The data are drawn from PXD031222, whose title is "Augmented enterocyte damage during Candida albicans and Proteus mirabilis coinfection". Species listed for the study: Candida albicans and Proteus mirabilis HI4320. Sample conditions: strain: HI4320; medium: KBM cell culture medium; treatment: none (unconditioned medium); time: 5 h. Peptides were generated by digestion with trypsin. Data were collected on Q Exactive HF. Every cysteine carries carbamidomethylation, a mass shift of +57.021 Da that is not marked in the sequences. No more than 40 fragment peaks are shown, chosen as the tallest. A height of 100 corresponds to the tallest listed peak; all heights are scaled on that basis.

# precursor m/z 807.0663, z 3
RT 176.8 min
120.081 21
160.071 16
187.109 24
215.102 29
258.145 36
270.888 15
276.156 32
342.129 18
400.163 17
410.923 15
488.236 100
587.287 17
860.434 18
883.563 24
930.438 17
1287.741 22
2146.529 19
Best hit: FHDFLQAAVSELEMTLVPDEK
Match confidence: 60%
Observed mass: 2418.177 Da
Annotated peaks:
- y2, 276.16
- y4, 488.24
- b3, 400.16
- b8, 930.44
- y2-H2O, 258.15
- internal VS, 187.11
- internal PDE, 342.13
- Imm-F, 120.08